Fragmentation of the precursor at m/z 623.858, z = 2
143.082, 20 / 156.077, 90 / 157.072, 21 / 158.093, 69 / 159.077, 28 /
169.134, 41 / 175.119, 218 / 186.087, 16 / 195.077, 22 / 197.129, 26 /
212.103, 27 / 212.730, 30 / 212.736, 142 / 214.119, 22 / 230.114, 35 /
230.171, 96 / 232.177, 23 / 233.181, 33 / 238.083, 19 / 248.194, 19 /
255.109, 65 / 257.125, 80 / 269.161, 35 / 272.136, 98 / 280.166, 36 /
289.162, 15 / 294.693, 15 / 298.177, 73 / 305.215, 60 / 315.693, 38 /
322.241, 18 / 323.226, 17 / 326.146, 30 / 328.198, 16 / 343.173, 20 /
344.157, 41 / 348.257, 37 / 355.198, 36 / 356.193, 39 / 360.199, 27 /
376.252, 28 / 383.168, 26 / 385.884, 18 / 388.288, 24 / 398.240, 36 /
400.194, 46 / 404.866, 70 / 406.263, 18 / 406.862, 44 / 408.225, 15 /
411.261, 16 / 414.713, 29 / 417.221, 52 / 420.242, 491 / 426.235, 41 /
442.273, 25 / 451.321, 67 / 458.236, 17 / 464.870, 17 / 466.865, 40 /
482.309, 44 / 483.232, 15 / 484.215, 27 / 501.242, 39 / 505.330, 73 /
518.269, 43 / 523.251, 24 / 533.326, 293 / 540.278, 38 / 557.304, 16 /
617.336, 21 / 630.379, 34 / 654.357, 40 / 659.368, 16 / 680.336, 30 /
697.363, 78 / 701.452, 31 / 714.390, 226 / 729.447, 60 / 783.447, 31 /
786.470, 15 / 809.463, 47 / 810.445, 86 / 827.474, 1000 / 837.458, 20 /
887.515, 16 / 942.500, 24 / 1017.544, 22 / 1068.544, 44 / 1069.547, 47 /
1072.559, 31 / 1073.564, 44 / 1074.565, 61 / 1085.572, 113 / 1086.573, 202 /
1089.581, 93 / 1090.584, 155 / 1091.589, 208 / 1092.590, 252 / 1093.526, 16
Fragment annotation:
- 175.119: y(1) +R
- 289.162: y(2) +N
- 360.199: y(3) +A
- 417.221: y(4) +G
- 518.269: y(5) +T
- 617.336: y(6) +V
- 714.390: y(7) +P
- 827.474: y(8) +I
- 420.242: b(1) +(+304.21)-D
- 533.326: b(2) +I
- 630.379: b(3) +P
- 729.447: b(4) +V
- 887.515: b(6) +TG
- 158.093: y(1)-NH3
- 272.136: y(2)-NH3
- 343.173: y(3)-NH3
- 400.194: y(4)-NH3
- 501.242: y(5)-NH3
- 697.363: y(7)-NH3
- 809.463: y(8)-H2O
- 810.445: y(8)-NH3
- 505.330: a(2)
- 701.452: a(4)
- 159.077: internal TG
- 169.134: internal PV-CO
- 186.087: internal AN
- 197.129: internal PV
- 212.103: internal TGA-H2O
- 230.114: internal TGA
- 280.166: internal PVT-H2O
- 298.177: internal PVT
- 344.157: internal TGAN
- 355.198: internal PVTG
- 411.261: internal IPVT
- 426.235: internal PVTGA
- 540.278: internal PVTGAN
- 305.215: cleaved tag
Best candidate: (+304.21)-DIPVTGANR
Match probability: 99%
Modified residues: a TMTpro tag on the N-terminus | Formula: C47[13C]7H92N14[15N]2O17 | Calculated mass: 1245.7002 Da | Bonds covered: 8 of 8 | Neutral mass: 1245.701 Da

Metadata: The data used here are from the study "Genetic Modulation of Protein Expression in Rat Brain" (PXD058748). The sample under study is from Rattus norvegicus. Experimental condition: material: whole brain. The digest was prepared with trypsin. Precursors were fragmented using HCD; instrument: Orbitrap Fusion.